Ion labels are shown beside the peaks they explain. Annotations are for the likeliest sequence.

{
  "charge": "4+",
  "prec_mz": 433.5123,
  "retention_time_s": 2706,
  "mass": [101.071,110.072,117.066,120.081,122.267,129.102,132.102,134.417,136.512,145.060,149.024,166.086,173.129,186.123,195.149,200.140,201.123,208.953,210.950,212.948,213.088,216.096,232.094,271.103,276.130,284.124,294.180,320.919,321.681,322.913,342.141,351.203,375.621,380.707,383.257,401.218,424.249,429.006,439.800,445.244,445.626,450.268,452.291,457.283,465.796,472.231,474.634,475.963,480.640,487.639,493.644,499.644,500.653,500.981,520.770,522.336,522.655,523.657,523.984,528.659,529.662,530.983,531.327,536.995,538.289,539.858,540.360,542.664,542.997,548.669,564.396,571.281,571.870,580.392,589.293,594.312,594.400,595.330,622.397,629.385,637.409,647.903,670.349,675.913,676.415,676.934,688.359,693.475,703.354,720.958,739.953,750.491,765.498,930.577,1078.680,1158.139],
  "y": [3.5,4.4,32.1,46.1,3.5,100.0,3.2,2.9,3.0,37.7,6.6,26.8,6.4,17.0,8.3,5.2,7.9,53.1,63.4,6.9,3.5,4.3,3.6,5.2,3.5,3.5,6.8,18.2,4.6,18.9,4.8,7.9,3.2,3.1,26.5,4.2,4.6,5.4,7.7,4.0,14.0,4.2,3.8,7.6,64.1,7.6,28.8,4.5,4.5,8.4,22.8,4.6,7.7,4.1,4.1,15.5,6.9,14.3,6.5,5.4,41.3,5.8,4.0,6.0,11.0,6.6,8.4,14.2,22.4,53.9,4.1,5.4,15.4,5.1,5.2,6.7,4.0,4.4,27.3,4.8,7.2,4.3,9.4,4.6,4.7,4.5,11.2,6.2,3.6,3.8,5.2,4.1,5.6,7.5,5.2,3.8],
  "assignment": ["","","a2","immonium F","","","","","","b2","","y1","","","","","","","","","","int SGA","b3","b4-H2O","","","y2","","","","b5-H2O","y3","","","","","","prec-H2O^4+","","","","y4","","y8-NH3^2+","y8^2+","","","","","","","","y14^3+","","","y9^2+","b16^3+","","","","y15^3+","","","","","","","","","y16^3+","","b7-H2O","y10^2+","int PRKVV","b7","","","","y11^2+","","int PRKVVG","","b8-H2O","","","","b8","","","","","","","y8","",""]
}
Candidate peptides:
1. SGSGAKTVIPRKVVGKF (very strong, 99%)
Mods: none; Formula: C78H135N23O21; Calculated mass: 1730.0203 Da; Intensity explained: 41%; Backbone bonds with an ion: 11 of 16; From protein: Cytosolic non-specific dipeptidase (CNDP2, Q96KP4); Protein positions: 324-340; Protein's organism: Homo sapiens; Observed mass: 1730.020 Da

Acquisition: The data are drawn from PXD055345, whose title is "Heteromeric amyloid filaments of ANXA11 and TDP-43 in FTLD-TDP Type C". Sample organism: Homo sapiens. The sample: material: prefrontal cortex, sarkosyl-insoluble filament extract; clinical group: FTLD-TDP type C; extract: sarkosyl-insoluble, chymotrypsin digest; fraction: 5. The digesting enzyme was chymotrypsin. Fragment spectra were generated by HCD and measured on Q Exactive Plus.